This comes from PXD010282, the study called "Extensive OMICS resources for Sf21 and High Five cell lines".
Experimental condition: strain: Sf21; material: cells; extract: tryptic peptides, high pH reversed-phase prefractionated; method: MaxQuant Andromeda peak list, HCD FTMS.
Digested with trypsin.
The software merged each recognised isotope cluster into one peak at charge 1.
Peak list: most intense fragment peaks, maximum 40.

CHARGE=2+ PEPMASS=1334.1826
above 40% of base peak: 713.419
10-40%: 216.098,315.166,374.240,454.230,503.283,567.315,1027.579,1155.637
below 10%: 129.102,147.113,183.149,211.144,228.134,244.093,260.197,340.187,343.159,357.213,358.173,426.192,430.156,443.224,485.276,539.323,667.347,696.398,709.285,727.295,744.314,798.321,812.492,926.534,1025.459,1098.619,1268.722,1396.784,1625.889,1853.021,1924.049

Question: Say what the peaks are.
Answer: 147.113 = y(1); 260.197 = y(2); 374.240 = y(3); 503.283 = y(4); 713.419 = y(6); 812.492 = y(7); 926.534 = y(8); 1027.579 = y(9); 1098.619 = y(10); 1155.637 = y(11); 1268.722 = y(12); 1396.784 = y(13); 1625.889 = y(15); 1853.021 = y(18); 1924.049 = y(19); 216.098 = b(2); 315.166 = b(3); 443.224 = b(4); 744.314 = b(7); 129.102 = y(1)-H2O; 357.213 = y(3)-NH3; 485.276 = y(4)-H2O; 696.398 = y(6)-NH3; 727.295 = b(7)-NH3; 798.321 = b(8)-NH3; 1025.459 = b(11)-NH3; 183.149 = int PI-CO; 211.144 = int PI; 228.134 = int VQ; 244.093 = int QD; 340.187 = int PIE; 343.159 = int VQD; 358.173 = int TQQ; 430.156 = int QDGE; 454.230 = int PIEN; 567.315 = int PIENI

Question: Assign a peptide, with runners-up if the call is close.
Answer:
  TNVQDGEAGGITQQIGATNVPIENIK | very high

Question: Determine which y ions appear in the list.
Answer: y1, y2, y3, y4, y6, y7, y8, y9, y10, y11, y12, y13, y15, y18 and y19.

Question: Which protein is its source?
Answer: Eukaryotic translation initiation factor 5B (LOC118263321, A0A9R0CW19, Spodoptera frugiperda), residues 615 to 640 (shared; other genes: 2).

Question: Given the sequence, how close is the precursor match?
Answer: m/z calculated: 1334.1828. Resulting error: -0.2 ppm.